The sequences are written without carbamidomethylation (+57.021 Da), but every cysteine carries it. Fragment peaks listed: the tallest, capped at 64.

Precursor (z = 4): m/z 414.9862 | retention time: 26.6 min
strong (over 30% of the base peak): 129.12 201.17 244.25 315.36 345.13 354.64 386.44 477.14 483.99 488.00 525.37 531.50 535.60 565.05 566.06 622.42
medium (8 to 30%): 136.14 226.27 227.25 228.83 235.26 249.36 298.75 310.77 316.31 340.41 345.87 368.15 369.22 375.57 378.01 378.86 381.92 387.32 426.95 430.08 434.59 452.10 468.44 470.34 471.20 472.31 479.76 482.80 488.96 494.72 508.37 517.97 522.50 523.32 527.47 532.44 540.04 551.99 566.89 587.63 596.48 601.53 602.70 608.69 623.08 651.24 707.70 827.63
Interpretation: DIKPAAPHHYLVAPK
Estimated probability: 99%
Alternatives: none found
Formula: C78H121N21O19 | Theoretical neutral mass: 1655.9148 Da | Matched intensity: 47% | Bond coverage: 10 of 14 | Source protein: Adenosine 5'-monophosphoramidase HINT3 (HINT3, A0A8D0JUM2) | Residues whose order the peaks leave open: D1-I2, P4-A5, H9-Y10, P14-K15
Assigned peaks:
* 129.12 = y1-H2O
* 136.14 = immonium Y
* 201.17 = a2
* 226.27 = y2-H2O
* 244.25 = y2
* 298.75 = b6^2
* 315.36 = y3
* 354.64 = y9^3
* 477.14 = y13^3
* 482.80 = y8^2
* 508.37 = b5-NH3
* 525.37 = b5
* 527.47 = y5
* 531.50 = y9^2
* 566.06 = b10^2
* 596.48 = b6
* 622.42 = b11^2
* 651.24 = y12^2
* 707.70 = b13^2
* 827.63 = y7

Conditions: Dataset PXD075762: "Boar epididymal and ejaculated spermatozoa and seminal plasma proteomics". Sampled organism(s): Sus scrofa domesticus. Sample details: strain: Pietrain; material: epididymal spermatozoa; health: mature fertile; fraction: gel band 16; extract: SDS extraction, SDS-PAGE in-gel tryptic digest. Peptides were produced with trypsin as the protease. Setup: LTQ Orbitrap Velos, CID. Fragments were measured at unit resolution, so match them within 0.5 m/z.